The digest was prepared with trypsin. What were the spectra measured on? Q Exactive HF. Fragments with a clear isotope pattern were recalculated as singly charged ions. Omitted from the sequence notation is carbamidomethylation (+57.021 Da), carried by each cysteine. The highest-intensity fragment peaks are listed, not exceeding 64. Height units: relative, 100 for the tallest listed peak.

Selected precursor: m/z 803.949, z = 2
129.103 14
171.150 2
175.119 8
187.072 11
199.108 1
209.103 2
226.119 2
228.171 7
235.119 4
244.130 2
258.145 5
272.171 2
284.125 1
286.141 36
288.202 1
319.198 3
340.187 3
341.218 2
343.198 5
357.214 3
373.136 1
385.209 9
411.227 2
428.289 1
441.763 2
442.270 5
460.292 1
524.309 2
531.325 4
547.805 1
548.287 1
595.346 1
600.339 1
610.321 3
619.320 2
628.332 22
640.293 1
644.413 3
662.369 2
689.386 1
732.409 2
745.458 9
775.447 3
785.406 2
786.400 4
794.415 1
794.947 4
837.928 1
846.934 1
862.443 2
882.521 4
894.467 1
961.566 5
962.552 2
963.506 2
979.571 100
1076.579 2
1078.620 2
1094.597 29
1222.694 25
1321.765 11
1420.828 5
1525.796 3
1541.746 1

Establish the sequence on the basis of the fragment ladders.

For the precursor at m/z 803.949 in charge state 2+, the neutral mass is 1605.883 Da.

Starting from water plus a proton (19.018), the y series reads from the C-terminus:
y1 175.119: +156.101 = R
y2 288.202: +113.083 = L/I
y4 460.292: +172.090 = a mass that would fit A + T
y5 531.325: +71.033 = A
y6 644.413: +113.088 = L/I
y7 745.458: +101.045 = T
y8 882.521: +137.063 = H
y9 979.571: +97.050 = P
y10 1094.597: +115.026 = D
y11 1222.694: +128.097 = K
y12 1321.765: +99.071 = V
y13 1420.828: +99.063 = V
Interval from the last y ion to the full peptide (MH+): 186.06 = a mass that would fit W, or A + D, or E + G

In the b series, reading runs from the N-terminus and begins at a proton (1.007):
b? 187.072: +186.065 = a mass that would fit W, or A + D, or E + G
b? 286.141: +99.069 = V
b? 385.209: +99.068 = V
b? 628.332: +243.123 = a mass that would fit D + K, or R + S
b? 862.443: +234.111 = a mass that would fit A + Y, or F + S, or H + P
b? 1076.579: +214.136 = a mass that would fit L/I + T

Reading, N- to C-terminus: <gap 186.065>VVKDPHTLA<gap 172.090>LR (unresolved stretches are given as masses). L = Leu or Ile.

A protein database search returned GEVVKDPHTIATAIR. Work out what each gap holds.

The gap of 186.065 is GE, calculated 186.064.
The gap of 172.090 is TA, calculated 172.085.
Whole peptide: calculated 1605.884 Da, measured 1605.883.

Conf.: near certain, 99%
Matched peaks: {"175.119": "y1", "187.072": "b2", "228.171": "internal VK", "235.119": "internal PH", "244.130": "internal KD", "258.145": "a3", "286.141": "b3", "288.202": "y2", "343.198": "internal VKD", "357.214": "a4", "385.209": "b4", "441.763": "y8++", "442.270": "internal VVKD", "460.292": "y4", "531.325": "y5", "547.805": "y10++", "600.339": "a6", "610.321": "b6-H2O", "628.332": "b6", "644.413": "y6", "745.458": "y7", "775.447": "y14++", "794.947": "parent-H2O++", "862.443": "b8", "882.521": "y8", "961.566": "y9-H2O", "962.552": "y9-NH3", "979.571": "y9", "1076.579": "b10", "1094.597": "y10", "1222.694": "y11", "1321.765": "y12", "1420.828": "y13"}